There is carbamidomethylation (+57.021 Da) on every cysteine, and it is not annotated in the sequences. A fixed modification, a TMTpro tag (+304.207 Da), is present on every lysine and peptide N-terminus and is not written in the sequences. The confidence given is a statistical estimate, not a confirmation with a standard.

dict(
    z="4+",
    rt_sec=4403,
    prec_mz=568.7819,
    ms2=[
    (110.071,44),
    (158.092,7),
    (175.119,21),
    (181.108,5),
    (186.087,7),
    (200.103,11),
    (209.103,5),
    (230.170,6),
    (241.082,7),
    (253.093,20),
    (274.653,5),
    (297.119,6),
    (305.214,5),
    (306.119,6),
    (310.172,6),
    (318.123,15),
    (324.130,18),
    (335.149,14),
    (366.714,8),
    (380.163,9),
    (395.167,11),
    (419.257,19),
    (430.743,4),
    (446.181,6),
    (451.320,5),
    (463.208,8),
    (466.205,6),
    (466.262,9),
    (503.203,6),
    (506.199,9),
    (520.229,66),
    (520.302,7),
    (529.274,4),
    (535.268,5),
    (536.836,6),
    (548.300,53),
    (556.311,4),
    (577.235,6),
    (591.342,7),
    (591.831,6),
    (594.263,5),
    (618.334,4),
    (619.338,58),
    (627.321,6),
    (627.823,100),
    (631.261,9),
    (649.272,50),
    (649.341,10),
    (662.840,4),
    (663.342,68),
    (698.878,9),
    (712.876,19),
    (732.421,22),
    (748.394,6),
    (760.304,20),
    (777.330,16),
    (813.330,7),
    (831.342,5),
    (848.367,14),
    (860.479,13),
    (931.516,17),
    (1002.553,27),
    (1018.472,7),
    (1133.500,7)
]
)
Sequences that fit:
1. NEAIQAAHDAVAQEGQCR (prob. 0.99)
Modifications: only the fixed ones | Theoretical neutral mass: 2271.0987 Da | Precursor mass error: -0.1 ppm | Cleavages seen: 17 of 17 | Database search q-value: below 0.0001 | Source protein: Ubiquitin carboxyl-terminal hydrolase isozyme L1 (UCHL1, P09936)
Peak annotations:
110.071  immonium H
158.092  y1-NH3
175.119  y1
181.108  int. AH-CO
186.087  int. GQ
200.103  int. QA
209.103  int. AH
253.093  int. HD
305.214  whole tag
318.123  y2-NH3
324.130  int. AHD
335.149  y2
380.163  y6-H2O(2+)
395.167  int. AAHD
419.257  b1
446.181  y3-NH3
463.208  y3
503.203  y4-NH3
520.229  y4
520.302  a2
548.300  b2
591.342  a3
619.338  b3
627.823  b9(2+)
631.261  y5-H2O
649.272  y5
663.342  b10(2+)
712.876  b11(2+)
732.421  b4
748.394  b12(2+)
760.304  y6-NH3
777.330  y6
831.342  y7-NH3
848.367  y7
860.479  b5
931.516  b6
1002.553  b7
1018.472  y9
1133.500  y10

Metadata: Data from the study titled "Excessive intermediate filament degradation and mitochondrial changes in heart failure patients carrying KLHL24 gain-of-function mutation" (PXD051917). Species sampled: Homo sapiens. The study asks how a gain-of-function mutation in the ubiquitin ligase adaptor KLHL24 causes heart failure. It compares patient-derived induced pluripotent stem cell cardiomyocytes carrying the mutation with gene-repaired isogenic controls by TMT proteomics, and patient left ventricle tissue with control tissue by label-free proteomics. Protease used: trypsin. Fragmentation by HCD; spectra measured on Orbitrap Exploris 480.